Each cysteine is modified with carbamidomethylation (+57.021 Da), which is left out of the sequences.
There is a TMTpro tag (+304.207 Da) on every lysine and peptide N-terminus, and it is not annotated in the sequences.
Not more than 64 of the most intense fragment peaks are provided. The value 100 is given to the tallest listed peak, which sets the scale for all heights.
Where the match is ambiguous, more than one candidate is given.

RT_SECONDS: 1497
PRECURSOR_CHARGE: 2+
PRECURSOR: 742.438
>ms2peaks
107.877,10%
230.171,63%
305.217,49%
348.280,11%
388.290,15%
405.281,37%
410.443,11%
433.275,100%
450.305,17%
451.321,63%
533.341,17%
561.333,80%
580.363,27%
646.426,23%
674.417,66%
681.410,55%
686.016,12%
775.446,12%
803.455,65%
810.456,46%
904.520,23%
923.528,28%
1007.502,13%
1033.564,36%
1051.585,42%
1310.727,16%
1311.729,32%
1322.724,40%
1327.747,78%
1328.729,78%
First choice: QQLETEK
Posterior probability: 99%
Other candidates: none
Calculated mass: 1482.8539 Da; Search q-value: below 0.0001
Marked peaks: 305.217 [whole tag] | 405.281 [a1] | 433.275 [b1] | 451.321 [y1] | 533.341 [a2] | 561.333 [b2] | 580.363 [y2] | 646.426 [a3] | 674.417 [b3] | 681.410 [y3] | 803.455 [b4] | 810.456 [y4] | 904.520 [b5] | 923.528 [y5] | 1033.564 [b6] | 1051.585 [y6]

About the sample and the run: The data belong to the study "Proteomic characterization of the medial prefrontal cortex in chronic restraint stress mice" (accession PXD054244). Material from Mus musculus was analysed. Sample conditions: material: medial prefrontal cortex. Cleaved with trypsin. Measured on Orbitrap Fusion Lumos.